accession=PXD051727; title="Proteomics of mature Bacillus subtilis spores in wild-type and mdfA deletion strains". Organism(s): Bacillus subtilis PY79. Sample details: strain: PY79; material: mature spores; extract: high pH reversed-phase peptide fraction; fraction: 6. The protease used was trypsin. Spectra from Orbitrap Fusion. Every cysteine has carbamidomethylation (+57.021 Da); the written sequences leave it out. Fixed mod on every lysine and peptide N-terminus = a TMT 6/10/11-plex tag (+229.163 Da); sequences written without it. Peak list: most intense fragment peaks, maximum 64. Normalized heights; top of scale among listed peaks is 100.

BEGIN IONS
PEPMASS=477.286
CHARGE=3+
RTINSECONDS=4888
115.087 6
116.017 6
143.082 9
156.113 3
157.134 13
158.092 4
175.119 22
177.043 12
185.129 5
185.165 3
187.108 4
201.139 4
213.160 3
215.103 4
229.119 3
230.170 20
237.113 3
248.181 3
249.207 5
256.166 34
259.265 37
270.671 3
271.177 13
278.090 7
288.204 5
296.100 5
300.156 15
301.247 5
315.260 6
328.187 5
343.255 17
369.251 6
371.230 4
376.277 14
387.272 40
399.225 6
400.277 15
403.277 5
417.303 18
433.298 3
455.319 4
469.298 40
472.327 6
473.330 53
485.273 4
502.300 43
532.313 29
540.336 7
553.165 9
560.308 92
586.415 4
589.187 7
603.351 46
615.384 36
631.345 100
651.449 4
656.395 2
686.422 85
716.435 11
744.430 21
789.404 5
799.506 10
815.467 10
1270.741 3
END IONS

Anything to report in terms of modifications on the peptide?
No, nothing to report.

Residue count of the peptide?
The peptide has 11 residues.

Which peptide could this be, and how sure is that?
IGCAIAIDVLR
Confidence: firm, 99%

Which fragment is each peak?
int. AI-CO: 157.134
y(1)-NH3: 158.092
y(1): 175.119
int. AI: 185.129
int. VL-CO: 185.165
int. DV-CO: 187.108
int. VL: 213.160
int. DV: 215.103
int. ID: 229.119
cleaved tag: 230.170
int. AIA: 256.166
y(2)-NH3: 271.177
y(2): 288.204
int. AID: 300.156
a(1): 315.260
int. IDV: 328.187
b(1): 343.255
int. AIAI: 369.251
y(3): 387.272
int. AIDV: 399.225
b(2): 400.277
y(4)-NH3: 485.273
y(4): 502.300
a(3): 532.313
b(3): 560.308
a(4): 603.351
y(5): 615.384
b(4): 631.345
y(6): 686.422
a(5): 716.435
b(5): 744.430
y(7): 799.506
b(6): 815.467

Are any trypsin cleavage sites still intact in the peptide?
Zero.

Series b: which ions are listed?
b1, b2, b3, b4, b5 and b6.